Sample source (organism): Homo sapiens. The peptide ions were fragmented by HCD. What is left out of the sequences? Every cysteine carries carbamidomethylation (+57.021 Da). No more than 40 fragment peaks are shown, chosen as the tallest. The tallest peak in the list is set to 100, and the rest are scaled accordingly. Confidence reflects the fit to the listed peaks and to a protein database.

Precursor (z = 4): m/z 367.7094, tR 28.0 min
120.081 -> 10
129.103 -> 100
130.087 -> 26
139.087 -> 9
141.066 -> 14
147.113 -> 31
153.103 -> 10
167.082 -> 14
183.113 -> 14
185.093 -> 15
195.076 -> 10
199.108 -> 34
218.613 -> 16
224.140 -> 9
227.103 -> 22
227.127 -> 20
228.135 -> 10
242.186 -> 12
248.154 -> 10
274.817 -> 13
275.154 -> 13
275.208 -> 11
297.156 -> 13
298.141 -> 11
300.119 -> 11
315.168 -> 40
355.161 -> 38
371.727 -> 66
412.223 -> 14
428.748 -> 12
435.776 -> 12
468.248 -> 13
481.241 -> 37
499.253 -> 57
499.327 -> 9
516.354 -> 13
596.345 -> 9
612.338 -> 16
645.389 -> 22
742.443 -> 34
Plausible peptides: {"KADPSLNPEQLKK": "99%"}
Modifications: none | Formula: C64H110N18O21 | Monoisotopic mass: 1466.8093 Da | Error: -0.5 ppm | Matched intensity: 84% | Backbone bonds with an ion: 9 of 12 | Protein match: Protein kinase C and casein kinase substrate in neurons protein 2 (PACSIN2, Q9UNF0) | Residues: 177-189 | Species: Homo sapiens | Observed mass: 1466.808 Da | Residues whose order the peaks leave open: K1-D3, Q10-L11
Peak annotations: 129.103 -> y1-H2O, 130.087 -> y1-NH3, 147.113 -> y1, 167.082 -> int(PS-H2O), 183.113 -> b2-NH3, 185.093 -> int(PS), 199.108 -> int(PE-CO), 227.103 -> int(PE), 228.135 -> int(LN), 242.186 -> int(LK), 248.154 -> y6+++, 275.208 -> y2, 297.156 -> b3-H2O, 298.141 -> b3-NH3, 300.119 -> int(DPS), 315.168 -> b3, 355.161 -> int(PEQ), 371.727 -> y6++, 412.223 -> b4, 428.748 -> y7++, 468.248 -> int(PEQL), 481.241 -> b5-H2O, 499.253 -> b5, 499.327 -> y4-NH3, 516.354 -> y4, 596.345 -> int(PEQLK), 612.338 -> b6, 645.389 -> y5, 742.443 -> y6